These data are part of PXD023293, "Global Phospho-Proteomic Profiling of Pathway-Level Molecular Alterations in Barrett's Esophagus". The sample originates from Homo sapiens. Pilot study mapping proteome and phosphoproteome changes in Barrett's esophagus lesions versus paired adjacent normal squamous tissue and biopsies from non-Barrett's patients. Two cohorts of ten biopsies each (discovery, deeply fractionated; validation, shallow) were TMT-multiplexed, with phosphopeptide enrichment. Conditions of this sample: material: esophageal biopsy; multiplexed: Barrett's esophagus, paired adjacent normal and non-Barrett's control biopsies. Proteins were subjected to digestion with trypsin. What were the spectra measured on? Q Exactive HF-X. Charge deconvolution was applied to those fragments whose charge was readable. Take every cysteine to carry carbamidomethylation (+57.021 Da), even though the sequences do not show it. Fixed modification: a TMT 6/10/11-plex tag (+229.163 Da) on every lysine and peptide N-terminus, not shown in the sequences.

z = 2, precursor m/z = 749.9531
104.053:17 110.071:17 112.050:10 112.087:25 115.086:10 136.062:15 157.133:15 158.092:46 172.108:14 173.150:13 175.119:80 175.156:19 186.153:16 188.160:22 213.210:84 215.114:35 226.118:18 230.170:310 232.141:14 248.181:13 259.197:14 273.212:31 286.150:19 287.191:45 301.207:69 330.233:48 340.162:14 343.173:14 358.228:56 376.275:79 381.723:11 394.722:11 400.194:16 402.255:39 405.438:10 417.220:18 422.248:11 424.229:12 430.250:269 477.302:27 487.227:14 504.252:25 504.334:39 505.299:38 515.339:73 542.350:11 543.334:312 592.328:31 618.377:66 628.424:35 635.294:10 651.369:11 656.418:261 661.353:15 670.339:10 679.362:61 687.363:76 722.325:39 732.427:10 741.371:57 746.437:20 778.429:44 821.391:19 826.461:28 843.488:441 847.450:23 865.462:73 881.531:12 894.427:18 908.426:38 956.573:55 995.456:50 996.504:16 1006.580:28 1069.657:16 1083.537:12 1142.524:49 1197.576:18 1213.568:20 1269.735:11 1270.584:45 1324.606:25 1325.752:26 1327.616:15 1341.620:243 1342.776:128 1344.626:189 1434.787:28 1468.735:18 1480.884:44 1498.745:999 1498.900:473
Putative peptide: AEIIPQNQK (99%)
PTMs: only the fixed ones | Molecular formula: C61[13C]8H117N15[15N]2O19 | Calculated monoisotopic mass: 1497.8921 Da | Bonds covered: 8 of 8 | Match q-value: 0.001 | Protein: ATP synthase peripheral stalk subunit d, mitochondrial (ATP5PD, O75947) | Protein's organism: Homo sapiens | Observed mass: 1497.892 Da | Peptide ends: one end was not made by the enzyme | Order not shown by the fragments: none
Peaks accounted for:
376.275 → y1
504.334 → y2
618.377 → y3
746.437 → y4
843.488 → y5
422.248 → y5++
956.573 → y6
1069.657 → y7
301.207 → b1
430.250 → b2
543.334 → b3
656.418 → b4
881.531 → b6
826.461 → y5-NH3
273.212 → a1
402.255 → a2
515.339 → a3
628.424 → a4
1498.900 → prec
340.162 → PQN internal
230.170 → cleaved tag